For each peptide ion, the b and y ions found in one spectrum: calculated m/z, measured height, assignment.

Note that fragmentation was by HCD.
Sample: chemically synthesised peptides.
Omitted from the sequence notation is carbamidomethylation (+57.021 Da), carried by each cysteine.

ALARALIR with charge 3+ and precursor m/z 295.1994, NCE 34
175.119 0.600 y1
185.128 0.120 b2
288.203 0.120 y2
314.716 0.070 y5²⁺
350.235 1.000 y6²⁺
401.287 0.160 y3
406.777 0.480 y7²⁺
412.267 0.430 b4
472.324 0.620 y4
483.304 0.020 b5

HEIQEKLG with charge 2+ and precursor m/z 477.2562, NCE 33
189.123 0.290 y2
267.109 1.000 b2
317.218 0.150 y3
380.193 0.400 b3
439.740 0.600 b7²⁺
446.261 0.100 y4
508.251 0.510 b4
637.294 0.940 b5
687.404 0.120 y6
765.389 0.270 b6
816.446 0.120 y7

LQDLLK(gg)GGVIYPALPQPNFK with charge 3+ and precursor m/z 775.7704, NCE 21
147.113 0.020 y1
242.150 0.140 b2
357.177 0.080 b3
365.698 0.100 y6²⁺
422.240 0.030 y7²⁺
470.261 0.100 b4
505.277 0.150 y4
506.285 0.860 y9²⁺
519.801 0.070 b9²⁺
576.343 0.110 b10²⁺
583.345 0.200 b5
587.816 0.370 y10²⁺
633.336 0.010 y5
657.874 0.200 b11²⁺
706.401 0.030 b12²⁺
730.388 0.780 y6
741.919 0.150 b13²⁺
750.914 0.020 y14²⁺
798.461 0.160 b14²⁺
825.483 0.080 b6
843.472 0.120 y7
871.983 0.050 y15²⁺
882.504 0.020 b7
914.509 0.120 y8
928.525 0.030 y16²⁺
939.526 0.030 b8
985.067 0.020 y17²⁺
1011.562 1.000 y9
1038.594 0.150 b9
1042.581 0.120 y18²⁺
1151.678 0.240 b10
1174.625 0.150 y10
1287.710 0.030 y11
1314.742 0.270 b11
1595.916 0.020 b14

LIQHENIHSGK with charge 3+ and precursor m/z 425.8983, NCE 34
147.113 0.220 y1
204.134 0.370 y2
214.616 0.110 y4²⁺
227.175 0.140 b2
291.166 1.000 y3
355.234 0.030 b3
392.701 0.030 y7²⁺
428.225 0.560 y4
461.230 0.810 y8²⁺
492.293 0.030 b4
525.260 0.070 y9²⁺
541.309 0.120 y5
581.802 0.150 y10²⁺
621.336 0.040 b5
655.352 0.250 y6
735.378 0.160 b6
784.395 0.440 y7
848.462 0.040 b7
921.454 0.320 y8

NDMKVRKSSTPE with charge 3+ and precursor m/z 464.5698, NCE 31
148.060 0.050 y1
230.077 0.170 b2
245.113 1.000 y2
361.118 0.050 b3
436.742 0.020 b7²⁺
452.248 0.030 y8²⁺
480.258 0.020 b8²⁺
516.296 0.070 y9²⁺
523.774 0.020 b9²⁺
574.298 0.510 b10²⁺
581.816 0.240 y10²⁺
588.281 0.020 b5
622.824 0.050 b11²⁺
639.330 0.230 y11²⁺
744.382 0.020 b6

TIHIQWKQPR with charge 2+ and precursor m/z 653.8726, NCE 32
175.119 0.110 y1
215.139 0.030 b2
272.172 0.160 y2
352.198 0.690 b3
400.230 0.120 y3
465.282 0.110 b4
478.277 0.070 y7²⁺
528.325 0.150 y4
546.807 1.000 y8²⁺
593.341 0.100 b5
603.349 0.040 y9²⁺
714.405 0.280 y5
779.420 0.030 b6
842.463 0.790 y6
907.515 0.020 b7
955.547 0.490 y7
1035.573 0.030 b8
1092.606 0.160 y8

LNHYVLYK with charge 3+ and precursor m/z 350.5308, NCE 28
147.113 0.920 y1
212.134 0.030 y3²⁺
310.176 1.000 y2
365.193 0.470 b3
411.729 0.420 y6²⁺
423.260 0.510 y3
468.751 0.480 y7²⁺
522.329 0.210 y4
528.257 0.150 b4
627.325 0.360 b5
685.392 0.440 y5
822.451 0.030 y6

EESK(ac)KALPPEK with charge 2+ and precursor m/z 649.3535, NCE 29
147.113 0.170 y1
259.092 0.050 b2
276.155 0.020 y2
373.208 0.190 y3
470.261 1.000 y4
476.795 0.020 y8²⁺
516.230 0.010 b4
520.311 0.240 y9²⁺
583.345 0.070 y5
584.832 0.080 y10²⁺
644.325 0.020 b5
654.382 0.140 y6
715.362 0.100 b6
782.477 0.150 y7
828.446 0.340 b7
925.499 0.060 b8
952.583 0.020 y8
1039.615 0.100 y9
1151.594 0.070 b10

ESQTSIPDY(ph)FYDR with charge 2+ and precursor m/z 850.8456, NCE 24
175.119 0.020 y1
345.140 0.020 b3
446.188 0.040 b4
528.197 0.020 y7²⁺
533.220 0.030 b5
600.278 0.030 y4
646.304 0.050 b6
742.808 0.020 y11²⁺
843.307 0.030 y5
958.334 0.010 y6
1055.387 1.000 y7
1168.471 0.100 y8
1255.503 0.090 y9
1356.551 0.060 y10

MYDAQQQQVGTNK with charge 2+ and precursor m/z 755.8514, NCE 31
147.113 0.101 y1
261.156 0.246 y2
295.111 0.362 b2
362.203 0.159 y3
410.138 0.826 b3
419.225 1.000 y4
481.175 0.217 b4
515.767 0.043 y9²⁺
518.293 0.435 y5
551.286 0.029 y10²⁺
609.234 0.145 b5
646.352 0.275 y6
690.331 0.043 y12²⁺
737.292 0.101 b6
774.410 0.348 y7
865.351 0.058 b7
902.469 0.507 y8
993.409 0.058 b8
1030.528 0.319 y9
1092.478 0.043 b9
1101.565 0.290 y10
1216.592 0.536 y11
1379.655 0.058 y12